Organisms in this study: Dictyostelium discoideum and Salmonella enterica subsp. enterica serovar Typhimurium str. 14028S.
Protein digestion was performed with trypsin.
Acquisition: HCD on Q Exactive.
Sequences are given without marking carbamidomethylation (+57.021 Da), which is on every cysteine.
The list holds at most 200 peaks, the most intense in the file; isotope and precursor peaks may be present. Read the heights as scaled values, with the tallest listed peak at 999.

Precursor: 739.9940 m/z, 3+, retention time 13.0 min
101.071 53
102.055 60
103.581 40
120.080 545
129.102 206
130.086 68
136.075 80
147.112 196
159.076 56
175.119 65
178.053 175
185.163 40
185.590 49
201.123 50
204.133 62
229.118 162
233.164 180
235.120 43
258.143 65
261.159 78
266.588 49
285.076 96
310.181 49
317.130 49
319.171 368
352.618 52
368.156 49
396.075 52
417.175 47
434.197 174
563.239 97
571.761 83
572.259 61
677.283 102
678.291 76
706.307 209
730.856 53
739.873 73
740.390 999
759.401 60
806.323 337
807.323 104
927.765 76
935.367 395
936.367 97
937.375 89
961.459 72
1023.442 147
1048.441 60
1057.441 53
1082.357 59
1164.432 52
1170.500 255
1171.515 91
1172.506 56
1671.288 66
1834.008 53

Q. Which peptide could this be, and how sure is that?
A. LDNPHEPYGFIEENEN[Deamidated]GSR (confident)

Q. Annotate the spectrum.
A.
120.080: F immonium
935.367: y8
319.171: y3
806.323: y7
1170.500: b10
706.307: b6
233.164: internal FI-CO
434.197: y4
229.118: b2
1023.442: b9
807.323: y7 isotope
677.283: y6
563.239: y5
936.367: y8 isotope
937.375: y8 2nd isotope
136.075: Y immonium
261.159: internal FI
678.291: y6 isotope
175.119: y1
102.055: E immonium
1048.441: y9
201.123: a2
368.156: internal YGF
417.175: y4-NH3

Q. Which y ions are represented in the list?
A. y1, y3, y4, y5, y6, y7, y8 and y9.

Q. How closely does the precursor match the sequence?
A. The m/z calculates to 739.9943, so the error is -0.4 ppm.

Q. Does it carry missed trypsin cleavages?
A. No missed sites.